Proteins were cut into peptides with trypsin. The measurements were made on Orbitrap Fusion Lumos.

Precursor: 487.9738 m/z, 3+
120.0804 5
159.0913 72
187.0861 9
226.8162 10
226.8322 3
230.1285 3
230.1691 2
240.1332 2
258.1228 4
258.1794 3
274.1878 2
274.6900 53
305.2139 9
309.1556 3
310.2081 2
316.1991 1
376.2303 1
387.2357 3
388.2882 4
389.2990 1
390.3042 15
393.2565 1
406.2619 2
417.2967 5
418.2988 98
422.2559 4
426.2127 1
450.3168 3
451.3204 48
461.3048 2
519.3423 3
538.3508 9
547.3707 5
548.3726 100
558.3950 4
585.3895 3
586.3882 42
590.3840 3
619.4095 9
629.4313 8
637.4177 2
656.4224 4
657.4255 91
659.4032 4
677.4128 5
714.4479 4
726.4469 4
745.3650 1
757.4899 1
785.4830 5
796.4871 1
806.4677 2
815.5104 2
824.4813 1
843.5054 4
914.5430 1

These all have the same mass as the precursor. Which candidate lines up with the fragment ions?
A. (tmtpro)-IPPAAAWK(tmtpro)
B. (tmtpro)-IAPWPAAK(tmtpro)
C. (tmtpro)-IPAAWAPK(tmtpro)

Choice C ((tmtpro)-IPAAWAPK(tmtpro)). Matching b and y ions: 2 for A, 3 for B and 10 for C.

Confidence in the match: high
Peak labels: 159.0913 is immonium W, 230.1285 is internal AW-CO, 240.1332 is internal PAA, 258.1228 is internal AW, 274.6900 is y2++, 305.2139 is cleaved tag, 310.2081 is y3++, 390.3042 is a1, 418.2988 is b1, 426.2127 is internal PAAW, 451.3204 is y1, 548.3726 is y2, 558.3950 is a3, 586.3882 is b3, 619.4095 is y3, 629.4313 is a4, 657.4255 is b4, 815.5104 is a5, 843.5054 is b5, 914.5430 is b6